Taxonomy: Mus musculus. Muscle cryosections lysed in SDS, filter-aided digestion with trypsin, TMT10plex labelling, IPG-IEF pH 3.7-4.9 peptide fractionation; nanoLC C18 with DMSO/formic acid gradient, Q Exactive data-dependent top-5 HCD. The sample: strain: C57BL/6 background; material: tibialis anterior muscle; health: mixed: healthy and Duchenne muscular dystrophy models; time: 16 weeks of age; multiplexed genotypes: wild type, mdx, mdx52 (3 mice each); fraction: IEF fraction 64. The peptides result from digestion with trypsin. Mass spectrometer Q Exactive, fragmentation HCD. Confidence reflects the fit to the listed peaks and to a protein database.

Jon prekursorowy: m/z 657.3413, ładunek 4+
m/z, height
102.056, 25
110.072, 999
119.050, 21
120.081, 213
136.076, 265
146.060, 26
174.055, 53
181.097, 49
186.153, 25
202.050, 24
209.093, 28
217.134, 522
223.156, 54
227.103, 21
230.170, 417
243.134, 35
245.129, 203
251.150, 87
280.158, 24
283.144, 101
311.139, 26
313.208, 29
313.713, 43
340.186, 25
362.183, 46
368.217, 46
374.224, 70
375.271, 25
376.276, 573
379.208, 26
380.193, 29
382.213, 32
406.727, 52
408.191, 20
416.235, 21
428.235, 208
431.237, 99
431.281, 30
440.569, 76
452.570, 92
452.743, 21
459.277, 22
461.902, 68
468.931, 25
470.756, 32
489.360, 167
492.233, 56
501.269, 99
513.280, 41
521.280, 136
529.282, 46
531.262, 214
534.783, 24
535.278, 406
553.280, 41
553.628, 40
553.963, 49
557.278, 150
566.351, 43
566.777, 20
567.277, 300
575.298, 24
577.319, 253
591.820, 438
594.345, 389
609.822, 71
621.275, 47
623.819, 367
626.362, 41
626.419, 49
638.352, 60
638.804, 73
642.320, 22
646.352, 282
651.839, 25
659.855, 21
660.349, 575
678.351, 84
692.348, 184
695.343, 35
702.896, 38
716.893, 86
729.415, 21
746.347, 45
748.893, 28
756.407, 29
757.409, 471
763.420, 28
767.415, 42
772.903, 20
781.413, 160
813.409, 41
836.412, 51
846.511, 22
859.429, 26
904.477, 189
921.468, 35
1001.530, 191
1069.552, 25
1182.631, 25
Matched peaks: {"376.28": "y_1", "594.35": "y_2", "757.41": "y_3", "379.21": "y_3^2+", "904.48": "y_4", "452.74": "y_4^2+", "1001.53": "y_5", "501.27": "y_5^2+", "492.23": "b_2", "621.28": "b_3", "567.28": "b_7^2+", "623.82": "b_8^2+", "692.35": "b_9^2+", "461.90": "b_9^3+", "748.89": "b_10^2+", "813.41": "b_11^2+", "577.32": "y_2-17", "557.28": "y_6-17^2+", "428.24": "b_2-64", "1069.55": "b_7-64", "1182.63": "b_8-64", "209.09": "int. EP-18", "217.13": "int. PF-28", "223.16": "int. LH-28", "227.10": "int. EP", "243.13": "int. EL", "245.13": "int. PF", "251.15": "int. LH", "283.14": "int. FY-28", "311.14": "int. FY", "340.19": "int. LEP", "362.18": "int. ELH-18", "380.19": "int. ELH", "408.19": "int. PFY", "513.28": "int. EVRQ", "102.06": "immonium E", "110.07": "immonium H", "120.08": "immonium F", "136.08": "immonium Y", "230.17": "cleaved tag"}
Candidate sequences: {"[TMT6plex]-M[Oxidation]DEVRQELHLEPFYW[Dioxidation]K[TMT6plex]": "strong"}
Formula: C114[13C]8H182N26[15N]2O34S | Calculated monoisotopic mass: 2625.3303 Da | Precursor error: +2.2 ppm | Cleavages seen: 11 of 15 | Taxon: Mus musculus | Measured neutral mass: 2625.336 Da